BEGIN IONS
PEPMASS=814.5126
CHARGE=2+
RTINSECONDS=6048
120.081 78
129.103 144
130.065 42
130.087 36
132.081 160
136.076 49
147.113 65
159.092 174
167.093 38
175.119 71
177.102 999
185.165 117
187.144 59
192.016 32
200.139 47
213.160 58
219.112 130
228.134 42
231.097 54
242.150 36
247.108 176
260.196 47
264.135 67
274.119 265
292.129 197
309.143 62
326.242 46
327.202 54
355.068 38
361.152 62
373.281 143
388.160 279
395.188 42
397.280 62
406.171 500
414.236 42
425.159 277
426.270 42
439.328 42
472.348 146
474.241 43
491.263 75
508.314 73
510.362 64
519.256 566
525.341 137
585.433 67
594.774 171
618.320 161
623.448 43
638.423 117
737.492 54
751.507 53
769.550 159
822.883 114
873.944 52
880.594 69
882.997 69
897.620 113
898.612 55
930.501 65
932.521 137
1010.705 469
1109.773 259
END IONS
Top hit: [+57.0215]-FSNLVLQALLVLLK
Probability correct: 75%
Alternative assignments: none
Peaks accounted for:
120.08 imm F
129.10 y1-H2O
130.09 y1-NH3
147.11 y1
177.10 a1
185.17 int(LV-CO)
200.14 int(NL-CO)
213.16 int(LV)
228.13 int(NL)
242.15 int(LQ)
260.20 y2
264.14 a2
274.12 b2-H2O
292.13 b2
326.24 int(LVL)
327.20 int(NLV)
373.28 y3
388.16 b3-H2O
397.28 int(ALLV)
406.17 b3
414.24 int(SNLV)
426.27 int(LQAL)
439.33 int(LLVL)
472.35 y4
491.26 a4
519.26 b4
585.43 y5
618.32 b5
769.55 y7
880.59 y8-NH3
897.62 y8
930.50 b8
1010.71 y9
1109.77 y10

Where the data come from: The sample was sourced from Homo sapiens. Recorded for this sample: strain: HEK293T; material: cells; treatment: paclitaxel (mitotic arrest); time: mitosis; medium: DMEM with 10% fetal bovine serum; extract: anti-FLAG immunoprecipitation, in-gel digest. The protease used was trypsin. Instrument used: Q Exactive HF. Fragmentation used: HCD.